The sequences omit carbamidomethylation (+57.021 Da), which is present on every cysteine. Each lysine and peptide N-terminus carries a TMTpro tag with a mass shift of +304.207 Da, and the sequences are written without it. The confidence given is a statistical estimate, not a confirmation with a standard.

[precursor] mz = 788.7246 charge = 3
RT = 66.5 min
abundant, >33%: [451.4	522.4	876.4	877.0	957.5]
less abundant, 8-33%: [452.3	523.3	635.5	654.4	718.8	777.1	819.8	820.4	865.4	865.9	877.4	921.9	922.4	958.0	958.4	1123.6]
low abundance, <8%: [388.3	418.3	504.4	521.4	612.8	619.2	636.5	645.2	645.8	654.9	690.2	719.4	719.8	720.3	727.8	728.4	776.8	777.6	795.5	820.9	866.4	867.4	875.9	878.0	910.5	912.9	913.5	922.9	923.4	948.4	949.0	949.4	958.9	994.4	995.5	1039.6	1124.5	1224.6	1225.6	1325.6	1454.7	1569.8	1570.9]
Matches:
#1 IECESAETTEDCIAK (0.99)
Modified residues: only the fixed ones | Chemical formula: C85[13C]14H164N20[15N]4O37S2 | Neutral mass: 2363.152 Da | Residues whose order the peaks leave open: E2-A6
Fragment ions: 522.4 y(2), 451.4 y(1), 957.5 b(14)²⁺, 921.9 b(13)²⁺, 523.3 y(2) M+1, 865.4 b(12)²⁺, 1123.6 b(7), 718.8 b(10)-H2O²⁺, 654.4 b(9)-H2O²⁺, 635.5 y(3), 820.4 y(12)-H2O²⁺, 452.3 y(1) M+1, 994.4 b(6), 910.5 y(5), 1224.6 b(8), 912.9 b(13)-H2O²⁺, 1124.5 b(7) M+1, 795.5 y(4), 727.8 b(10)²⁺, 636.5 y(3) M+1, 948.4 b(14)-H2O²⁺, 1454.7 b(10), 1225.6 b(8) M+1, 777.6 y(4)-H2O, 504.4 y(2)-H2O, 418.3 b(1), 995.5 b(6) M+1, 1325.6 b(9), 1569.8 b(11), 1039.6 y(6), 1570.9 b(11) M+1

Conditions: The specimen is from Macaca mulatta. Digestion protease: trypsin. The data come from Orbitrap Fusion. MS2 resolution: low (0.5 m/z tolerance).